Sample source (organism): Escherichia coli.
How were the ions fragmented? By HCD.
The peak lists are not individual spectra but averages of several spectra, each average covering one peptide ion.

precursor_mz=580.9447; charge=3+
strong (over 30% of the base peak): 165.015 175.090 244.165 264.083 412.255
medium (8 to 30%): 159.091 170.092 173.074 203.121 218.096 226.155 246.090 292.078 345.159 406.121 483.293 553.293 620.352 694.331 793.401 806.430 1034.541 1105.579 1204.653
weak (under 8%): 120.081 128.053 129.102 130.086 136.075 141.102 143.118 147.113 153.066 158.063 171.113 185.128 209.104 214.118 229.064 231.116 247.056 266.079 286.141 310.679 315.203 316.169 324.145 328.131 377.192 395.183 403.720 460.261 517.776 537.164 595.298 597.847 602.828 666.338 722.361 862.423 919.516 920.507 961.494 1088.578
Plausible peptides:
- C(+57.02)V(+31.99)NMVADLWHAPAPK | 0.99
Theoretical neutral mass: 1739.8123 Da | Share of listed intensity explained: 41% | Order taken from the database: C1-M4
Marked peaks: y1 (147.113), y2 (244.165), y3 (315.203), y4 (412.255), y5 (483.293), y6 (620.352), y6++ (310.679), y7 (806.430), y7++ (403.720), y8 (919.516), y8++ (460.261), y9 (1034.541), y9++ (517.776), y10 (1105.579), y10++ (553.293), y11 (1204.653), y11++ (602.828), y1-H2O (129.102), y1-NH3 (130.086), y2-H2O (226.155), VAD internal (286.141), NMV internal (345.159), HAPA internal (377.192), WHA internal (395.183), immonium W (159.091), y8 iso1 (920.507)